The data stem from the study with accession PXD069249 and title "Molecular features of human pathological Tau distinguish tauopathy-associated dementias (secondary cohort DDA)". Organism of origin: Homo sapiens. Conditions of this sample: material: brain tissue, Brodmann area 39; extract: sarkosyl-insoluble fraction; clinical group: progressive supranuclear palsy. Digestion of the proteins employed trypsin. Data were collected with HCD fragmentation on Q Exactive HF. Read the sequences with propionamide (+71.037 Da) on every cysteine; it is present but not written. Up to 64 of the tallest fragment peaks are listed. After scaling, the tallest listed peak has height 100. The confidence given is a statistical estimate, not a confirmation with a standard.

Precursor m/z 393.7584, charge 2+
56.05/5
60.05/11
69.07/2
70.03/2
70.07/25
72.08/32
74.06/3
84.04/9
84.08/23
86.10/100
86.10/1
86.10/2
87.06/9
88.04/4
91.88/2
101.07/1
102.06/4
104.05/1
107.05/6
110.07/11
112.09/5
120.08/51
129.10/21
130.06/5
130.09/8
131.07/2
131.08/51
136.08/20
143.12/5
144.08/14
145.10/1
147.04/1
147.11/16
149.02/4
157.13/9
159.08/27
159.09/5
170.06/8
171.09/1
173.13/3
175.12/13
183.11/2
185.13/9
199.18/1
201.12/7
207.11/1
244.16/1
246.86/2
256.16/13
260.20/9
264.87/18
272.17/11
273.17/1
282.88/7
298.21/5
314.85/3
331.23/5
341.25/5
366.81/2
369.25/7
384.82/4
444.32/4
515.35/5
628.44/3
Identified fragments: [(86.10, "Imm-L/I"), (131.08, "a2+"), (159.08, "b2+"), (84.08, "Imm-K-NH3"), (129.10, "y1-H2O+"), (147.11, "y1+"), (256.16, "ALA internal"), (60.05, "a1+"), (260.20, "y2+"), (130.09, "y1-NH3+"), (369.25, "ALAL internal"), (515.35, "y5+"), (298.21, "LAL internal"), (331.23, "y3+"), (444.32, "y4+"), (628.44, "y6+"), (244.16, "a3+")]
Likeliest peptide: SALALAIK - 0.99
PTMs: none; Chemical formula: C36H67N9O10; Calculated monoisotopic mass: 785.5011 Da; Precursor error: +1.5 ppm; Share of listed intensity explained: 48%; Bonds covered: 6 of 7; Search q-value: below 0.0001; Protein match: Proteasome subunit alpha type-4 (PSMA4, P25789); Location: 188-195; Order not shown by the fragments: S1-A2